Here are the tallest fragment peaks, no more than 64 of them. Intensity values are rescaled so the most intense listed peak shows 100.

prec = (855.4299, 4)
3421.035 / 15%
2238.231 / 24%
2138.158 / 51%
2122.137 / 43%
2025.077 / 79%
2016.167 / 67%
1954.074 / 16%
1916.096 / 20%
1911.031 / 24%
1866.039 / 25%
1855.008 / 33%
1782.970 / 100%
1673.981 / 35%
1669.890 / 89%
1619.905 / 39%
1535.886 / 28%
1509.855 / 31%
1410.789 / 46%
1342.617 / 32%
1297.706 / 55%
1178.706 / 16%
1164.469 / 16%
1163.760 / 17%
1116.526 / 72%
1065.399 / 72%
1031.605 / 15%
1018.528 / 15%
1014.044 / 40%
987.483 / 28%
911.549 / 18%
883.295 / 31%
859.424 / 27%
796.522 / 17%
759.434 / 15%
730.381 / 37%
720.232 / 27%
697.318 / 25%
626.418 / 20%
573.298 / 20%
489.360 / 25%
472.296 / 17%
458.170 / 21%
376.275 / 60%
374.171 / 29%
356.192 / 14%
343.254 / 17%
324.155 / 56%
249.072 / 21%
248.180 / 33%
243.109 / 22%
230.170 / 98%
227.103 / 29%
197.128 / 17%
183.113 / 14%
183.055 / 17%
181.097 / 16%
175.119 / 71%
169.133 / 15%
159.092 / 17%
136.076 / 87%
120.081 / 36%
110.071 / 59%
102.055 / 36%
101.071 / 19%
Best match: M(+15.99)PC(+57.02)AEDYLSVVLNQLC(+57.02)VLHEK(+229.16)TPVSDR - 70% / MP(+15.99)C(+57.02)AEDYLSVVLNQLC(+57.02)VLHEK(+229.16)TPVSDR - 25%
The fragments leave the site open.
Protein match: Albumin (ALB, P02768) | Observed mass: 3417.690 Da
Labelled peaks for the first candidate: y(13)+ 1782.970 | whole tag 230.170 | y(12)+ 1669.890 | Imm-Y 136.076 | y(15)+ 2025.077 | b(9)-H2O+ 1065.399 | y(1)+ 175.119 | Imm-H 110.071 | y(9)+ 1297.706 | y(16)+ 2138.158 | y(10)+ 1410.789 | Imm-E 102.055 | b(7)+ 883.295 | y(11)+ 1509.855 | b(6)+ 720.232 | y(14)+ 1911.031 | internal-PC(+57.02)AE 458.170 | y(5)+ 573.298 | Imm-Q 101.071 | b(2)-CH4SO+ 181.097 | b(10)-H2O+ 1164.469 | y(7)+ 1031.605 | internal-LNQ 356.192

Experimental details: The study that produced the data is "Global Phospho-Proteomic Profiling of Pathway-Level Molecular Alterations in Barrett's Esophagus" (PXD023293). The sample originates from Homo sapiens. Conditions of this sample: material: esophageal biopsy; multiplexed: Barrett's esophagus, paired adjacent normal and non-Barrett's control biopsies. The proteins were cleaved with trypsin. Acquisition instrument: Q Exactive HF-X. The software merged each recognised isotope cluster into one peak at charge 1.